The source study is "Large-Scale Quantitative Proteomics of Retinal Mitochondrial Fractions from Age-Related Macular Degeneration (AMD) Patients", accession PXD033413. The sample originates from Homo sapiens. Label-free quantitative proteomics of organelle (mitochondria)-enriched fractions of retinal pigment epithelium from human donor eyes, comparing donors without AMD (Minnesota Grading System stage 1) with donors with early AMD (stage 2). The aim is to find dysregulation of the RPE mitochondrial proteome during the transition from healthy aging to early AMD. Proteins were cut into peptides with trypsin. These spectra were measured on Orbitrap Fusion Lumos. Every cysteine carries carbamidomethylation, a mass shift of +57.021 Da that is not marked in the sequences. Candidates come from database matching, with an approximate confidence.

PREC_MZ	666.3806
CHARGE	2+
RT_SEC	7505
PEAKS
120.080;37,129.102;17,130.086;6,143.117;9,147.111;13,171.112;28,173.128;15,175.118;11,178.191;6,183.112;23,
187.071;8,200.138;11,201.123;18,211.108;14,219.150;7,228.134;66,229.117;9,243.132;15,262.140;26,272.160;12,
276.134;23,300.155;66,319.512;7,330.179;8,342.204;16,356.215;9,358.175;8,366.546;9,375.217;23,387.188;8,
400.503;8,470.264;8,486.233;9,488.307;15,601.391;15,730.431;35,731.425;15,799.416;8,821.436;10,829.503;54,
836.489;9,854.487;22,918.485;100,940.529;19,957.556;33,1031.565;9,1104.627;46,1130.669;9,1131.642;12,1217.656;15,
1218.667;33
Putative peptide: LNFQVELLLDK (prob. 99%)
Modified residues: none
Monoisotopic mass: 1330.7497 Da
Error: -2.3 ppm
Intensity explained: 51%
Bond coverage: 9 of 10
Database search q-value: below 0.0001
Protein: Integrin alpha-V (ITGAV, P06756)
Location: 521-531
Organism: Homo sapiens
Observed mass: 1330.747 Da
Residues the ladder does not order: F3-Q4
Fragment assignments:
imm F 120.080
y1-H2O 129.102
y1-NH3 130.086
y1 147.111
a2 200.138
internal VE-CO 201.123
b2-NH3 211.108
b2 228.134
internal VE 229.117
internal EL 243.132
y2 262.140
internal FQ 276.134
internal VEL 342.204
internal ELL 356.215
b3-NH3 358.175
y3 375.217
b4-NH3 486.233
y4 488.307
y5 601.391
y6 730.431
y7 829.503
y9 1104.627
y10 1218.667